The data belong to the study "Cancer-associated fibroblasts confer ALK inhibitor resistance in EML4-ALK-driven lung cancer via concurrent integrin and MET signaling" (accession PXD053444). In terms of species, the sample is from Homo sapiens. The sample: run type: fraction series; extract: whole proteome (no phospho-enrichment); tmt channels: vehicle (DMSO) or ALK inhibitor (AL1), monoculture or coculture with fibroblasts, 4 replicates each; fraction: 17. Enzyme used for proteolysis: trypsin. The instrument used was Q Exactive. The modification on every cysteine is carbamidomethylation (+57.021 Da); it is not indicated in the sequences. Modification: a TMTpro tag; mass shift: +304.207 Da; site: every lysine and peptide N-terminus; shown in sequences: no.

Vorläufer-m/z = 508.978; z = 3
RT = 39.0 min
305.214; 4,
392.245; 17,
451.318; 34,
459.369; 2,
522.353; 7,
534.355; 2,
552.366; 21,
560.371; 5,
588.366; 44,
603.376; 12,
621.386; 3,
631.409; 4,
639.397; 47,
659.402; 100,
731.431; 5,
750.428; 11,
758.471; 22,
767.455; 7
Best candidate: SPVAVQSTK - 0.99
Modifications: only the fixed ones
Chemical formula: C55[13C]14H119N13[15N]4O20
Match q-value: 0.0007
Source protein: Delta(3,5)-Delta(2,4)-dienoyl-CoA isomerase, mitochondrial (ECH1, Q13011)
Species: Homo sapiens
Precursor neutral mass: 1523.912 Da
Stretches of unproven order: P2-V3
Fragment matches:
305.214; 4 intact tag,
392.245; 17 b1,
451.318; 34 y1,
459.369; 2 ?,
522.353; 7 ?,
534.355; 2 y2-H2O,
552.366; 21 y2,
560.371; 5 a3,
588.366; 44 b3,
603.376; 12 ?,
621.386; 3 y3-H2O,
631.409; 4 a4,
639.397; 47 y3,
659.402; 100 b4,
731.431; 5 ?,
750.428; 11 y4-NH3,
758.471; 22 b5,
767.455; 7 y4